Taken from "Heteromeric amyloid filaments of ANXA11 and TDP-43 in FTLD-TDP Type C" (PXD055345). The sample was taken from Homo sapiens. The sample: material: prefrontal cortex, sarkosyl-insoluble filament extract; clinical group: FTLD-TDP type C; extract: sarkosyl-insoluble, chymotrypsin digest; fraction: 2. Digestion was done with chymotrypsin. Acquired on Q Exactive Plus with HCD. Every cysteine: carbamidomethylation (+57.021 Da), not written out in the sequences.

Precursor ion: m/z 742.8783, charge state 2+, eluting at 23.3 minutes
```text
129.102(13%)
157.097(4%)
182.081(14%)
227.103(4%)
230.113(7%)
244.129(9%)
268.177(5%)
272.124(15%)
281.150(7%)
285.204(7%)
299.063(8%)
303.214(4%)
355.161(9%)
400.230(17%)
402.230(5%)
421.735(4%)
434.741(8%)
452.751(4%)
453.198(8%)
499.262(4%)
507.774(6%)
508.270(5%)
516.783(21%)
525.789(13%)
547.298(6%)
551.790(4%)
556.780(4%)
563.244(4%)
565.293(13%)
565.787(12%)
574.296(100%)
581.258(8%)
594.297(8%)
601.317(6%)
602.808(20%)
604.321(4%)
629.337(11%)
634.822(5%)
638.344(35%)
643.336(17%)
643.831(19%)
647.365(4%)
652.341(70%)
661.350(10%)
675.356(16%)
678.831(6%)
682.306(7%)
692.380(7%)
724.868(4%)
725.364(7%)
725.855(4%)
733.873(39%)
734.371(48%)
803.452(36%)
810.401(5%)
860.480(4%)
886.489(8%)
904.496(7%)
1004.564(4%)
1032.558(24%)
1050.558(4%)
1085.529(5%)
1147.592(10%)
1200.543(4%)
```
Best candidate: KRDFGAKTQN(+0.98)GVY (prob. 99%)
Theoretical neutral mass: 1483.7419 Da; Explained intensity: 79%; Cleavages seen: 12 of 12; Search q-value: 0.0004; Protein match: Probable ATP-dependent RNA helicase DDX5 (DDX5, P17844); Position in protein: 523-535; Organism: Homo sapiens; Precursor neutral mass: 1483.742 Da
Ion assignments: {"182.081": "y1+", "281.150": "y2+", "453.198": "y4+", "581.258": "y5+", "682.306": "y6+", "810.401": "y7+", "1085.529": "y10+", "1200.543": "y11+", "678.831": "y12++", "285.204": "b2+", "400.230": "b3+", "547.298": "b4+", "604.321": "b5+", "675.356": "b6+", "803.452": "b7+", "402.230": "b7++", "904.496": "b8+", "452.751": "b8++", "1032.558": "b9+", "516.783": "b9++", "1147.592": "b10+", "574.296": "b10++", "602.808": "b11++", "652.341": "b12++", "268.177": "b2-NH3+", "886.489": "b8-H2O+", "507.774": "b9-H2O++", "508.270": "b9-NH3++", "565.293": "b10-H2O++", "565.787": "b10-NH3++", "594.297": "b11-NH3++", "643.336": "b12-H2O++", "643.831": "b12-NH3++", "647.365": "a6+", "1004.564": "a9+", "733.873": "prec-H2O++", "734.371": "prec-NH3++", "129.102": "int GV-CO", "157.097": "int GV", "230.113": "int TQ", "272.124": "int N(+0.98)GV"}